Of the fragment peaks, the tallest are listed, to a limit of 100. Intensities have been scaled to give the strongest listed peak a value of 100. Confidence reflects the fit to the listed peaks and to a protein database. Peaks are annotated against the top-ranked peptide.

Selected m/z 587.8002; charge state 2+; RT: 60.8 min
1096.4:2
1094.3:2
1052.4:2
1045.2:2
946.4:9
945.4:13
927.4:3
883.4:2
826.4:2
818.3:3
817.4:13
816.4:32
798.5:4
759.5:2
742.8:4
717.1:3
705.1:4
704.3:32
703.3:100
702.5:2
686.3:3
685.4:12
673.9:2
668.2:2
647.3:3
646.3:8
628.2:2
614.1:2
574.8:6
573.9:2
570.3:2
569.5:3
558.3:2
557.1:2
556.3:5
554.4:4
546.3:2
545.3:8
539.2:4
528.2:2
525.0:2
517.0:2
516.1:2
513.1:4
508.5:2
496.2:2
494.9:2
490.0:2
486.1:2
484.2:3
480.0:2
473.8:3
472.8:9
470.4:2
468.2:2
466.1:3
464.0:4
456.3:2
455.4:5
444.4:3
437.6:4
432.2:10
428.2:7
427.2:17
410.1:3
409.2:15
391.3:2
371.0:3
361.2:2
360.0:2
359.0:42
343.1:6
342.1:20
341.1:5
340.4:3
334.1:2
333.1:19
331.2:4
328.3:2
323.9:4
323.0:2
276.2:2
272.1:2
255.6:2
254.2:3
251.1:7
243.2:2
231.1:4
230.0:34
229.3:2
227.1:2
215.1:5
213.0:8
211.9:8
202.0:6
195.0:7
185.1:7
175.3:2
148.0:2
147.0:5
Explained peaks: 147.0: y1 +K, 276.2: y2 +E, 333.1: y3 +G, 432.2: y4 +V, 545.3: y5 +L, 646.3: y6 +T, 703.3: y7 +G, 816.4: y8 +I, 409.2: y8++, 945.4: y9 +E, 230.0: b2 +DN, 359.0: b3 +E, 628.2: y6-H2O, 685.4: y7-H2O, 927.4: y9-H2O, 211.9: b2-H2O, 213.0: b2-NH3, 341.1: b3-H2O, 342.1: b3-NH3, 202.0: a2, 360.0: b3 13C, 546.3: y5 13C, 647.3: y6 13C, 704.3: y7 13C, 817.4: y8 13C, 946.4: y9 13C
Peptide call: DNEIGTLVGEK
Reliability: very strong
Modifications: none
Calculated monoisotopic mass: 1173.5877 Da
Precursor mass error: -1.6 ppm
Matched intensity: 63%
Cleavages seen: 9 of 10
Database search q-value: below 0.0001
Protein match: Peptidase, S41 family (HMPREF0389_00522, D6GSG4)
Position in protein: 315-325
Stretches of unproven order: D1-N2

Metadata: Species of origin: Filifactor alocis. Recorded for this sample: material: cells; medium: fastidious anaerobe agar; time: 3 days; extract: tryptic digest (PreOmics iST). Proteolysis: trypsin. How were the spectra acquired? On Orbitrap Fusion, using HCD. Fragments were measured at unit resolution, so match them within 0.5 m/z.